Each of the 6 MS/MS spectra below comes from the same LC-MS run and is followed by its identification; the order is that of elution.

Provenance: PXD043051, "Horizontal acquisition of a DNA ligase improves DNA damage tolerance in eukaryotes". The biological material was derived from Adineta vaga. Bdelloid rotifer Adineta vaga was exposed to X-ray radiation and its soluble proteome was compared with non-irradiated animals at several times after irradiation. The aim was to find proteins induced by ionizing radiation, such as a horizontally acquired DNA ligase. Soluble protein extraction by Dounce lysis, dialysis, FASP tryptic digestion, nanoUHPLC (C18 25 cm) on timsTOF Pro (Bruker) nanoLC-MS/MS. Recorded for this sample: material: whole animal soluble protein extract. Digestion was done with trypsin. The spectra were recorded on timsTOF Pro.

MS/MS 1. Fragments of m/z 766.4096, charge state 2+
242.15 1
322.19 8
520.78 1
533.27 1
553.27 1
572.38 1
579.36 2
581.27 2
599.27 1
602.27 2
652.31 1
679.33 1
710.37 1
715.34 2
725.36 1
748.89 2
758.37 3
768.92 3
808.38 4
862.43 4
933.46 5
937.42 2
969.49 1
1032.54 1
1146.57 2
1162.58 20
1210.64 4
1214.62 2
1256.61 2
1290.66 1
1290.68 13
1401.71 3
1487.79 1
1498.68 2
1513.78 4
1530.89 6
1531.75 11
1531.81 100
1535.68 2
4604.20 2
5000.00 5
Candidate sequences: {"LQKPKEEEIDFR": "99%"}
Identified fragments: 242.15 [b2]; 322.19 [y2]; 533.27 [y8++]; 679.33 [y5]; 808.38 [y6]; 937.42 [y7]; 1162.58 [y9]; 1210.64 [b10]; 1290.66 [y10]; 1401.71 [y11-NH3]; 1531.81 [precursor]

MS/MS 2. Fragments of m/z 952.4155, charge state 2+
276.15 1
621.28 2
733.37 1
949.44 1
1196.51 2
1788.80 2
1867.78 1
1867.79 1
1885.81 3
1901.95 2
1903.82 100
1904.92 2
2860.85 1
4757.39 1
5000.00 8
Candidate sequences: {"DKFTESSC(cam)TDQESLEK": "90%"}
Identified fragments: 276.15 [y2]; 621.28 [b5]; 733.37 [y6]; 949.44 [y8]; 1196.51 [y10]; 1788.80 [y15]; 1903.82 [precursor]

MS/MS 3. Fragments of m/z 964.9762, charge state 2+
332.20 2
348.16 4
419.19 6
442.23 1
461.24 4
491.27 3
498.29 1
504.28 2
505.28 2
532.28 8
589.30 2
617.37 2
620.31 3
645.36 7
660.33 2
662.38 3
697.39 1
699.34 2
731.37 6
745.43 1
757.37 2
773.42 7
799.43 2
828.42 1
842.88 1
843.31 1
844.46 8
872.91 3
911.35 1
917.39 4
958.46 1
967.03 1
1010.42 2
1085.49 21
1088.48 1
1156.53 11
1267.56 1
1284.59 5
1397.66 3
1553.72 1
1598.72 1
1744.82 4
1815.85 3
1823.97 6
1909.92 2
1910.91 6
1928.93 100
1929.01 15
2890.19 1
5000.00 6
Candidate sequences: {"IAFEALQAPAC(cam)HENMVK": "99%"}
Identified fragments: 332.20 [b3]; 348.16 [int(AFE)]; 419.19 [int(AFEA)]; 442.23 [int(EALQ)]; 461.24 [b4]; 491.27 [y4]; 504.28 [a5]; 532.28 [b5]; 620.31 [y5]; 645.36 [b6]; 699.34 [y12++]; 757.37 [y6]; 773.42 [b7]; 844.46 [b8]; 872.91 [y15++]; 917.39 [y7]; 1085.49 [y9]; 1156.53 [y10]; 1267.56 [y11-NH3]; 1284.59 [y11]; 1397.66 [y12]; 1744.82 [y15]; 1815.85 [y16]; 1928.93 [precursor]

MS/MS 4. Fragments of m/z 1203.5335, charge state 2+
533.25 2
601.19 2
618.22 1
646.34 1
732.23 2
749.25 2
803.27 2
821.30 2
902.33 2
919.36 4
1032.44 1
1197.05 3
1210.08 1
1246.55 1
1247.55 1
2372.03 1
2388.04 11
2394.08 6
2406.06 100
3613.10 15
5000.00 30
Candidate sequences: {"QC(cam)EEAMAVLQNDNEQLEQEK": "90%"}
Identified fragments: 533.25 [y4]; 601.19 [b5-NH3]; 618.22 [b5]; 646.34 [y5]; 732.23 [b6-NH3]; 749.25 [b6]; 803.27 [b7-NH3]; 902.33 [b8-NH3]; 919.36 [b8]; 1032.44 [b9]; 1246.55 [y10]; 1247.55 [y10 M+1]; 2406.06 [precursor]

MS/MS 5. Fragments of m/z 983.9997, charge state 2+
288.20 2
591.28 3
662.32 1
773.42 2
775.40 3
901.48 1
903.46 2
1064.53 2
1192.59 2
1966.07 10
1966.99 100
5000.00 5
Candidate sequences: {"KFEADAIQYQGEIADIR": "90%"}
Identified fragments: 288.20 [y2]; 591.28 [b5]; 662.32 [b6]; 773.42 [y7]; 775.40 [b7]; 901.48 [y8]; 903.46 [b8]; 1064.53 [y9]; 1192.59 [y10]; 1966.99 [precursor]

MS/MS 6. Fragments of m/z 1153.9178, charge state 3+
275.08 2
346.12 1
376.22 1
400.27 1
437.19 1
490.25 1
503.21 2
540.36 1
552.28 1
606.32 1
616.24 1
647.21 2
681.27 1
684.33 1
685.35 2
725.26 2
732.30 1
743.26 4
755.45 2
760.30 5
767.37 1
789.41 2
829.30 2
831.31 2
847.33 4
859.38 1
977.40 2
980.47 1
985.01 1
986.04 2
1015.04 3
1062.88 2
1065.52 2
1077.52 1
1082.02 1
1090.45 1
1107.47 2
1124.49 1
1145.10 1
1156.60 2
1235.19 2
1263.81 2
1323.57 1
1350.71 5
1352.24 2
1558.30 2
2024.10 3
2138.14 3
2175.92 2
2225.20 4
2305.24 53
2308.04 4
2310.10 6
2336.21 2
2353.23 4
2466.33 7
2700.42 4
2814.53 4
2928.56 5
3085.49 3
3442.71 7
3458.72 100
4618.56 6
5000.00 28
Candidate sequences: {"C(cam)SPGEDLSFLESNSVDLITIATALHWLDVEK": "90%"}
Identified fragments: 490.25 [y4]; 606.32 [y10++]; 789.41 [y6]; 1558.30 [y28++]; 2024.10 [y18]; 2138.14 [y19]; 2225.20 [y20]; 2336.21 [y21-H2O]; 2814.53 [y25]; 3085.49 [b28]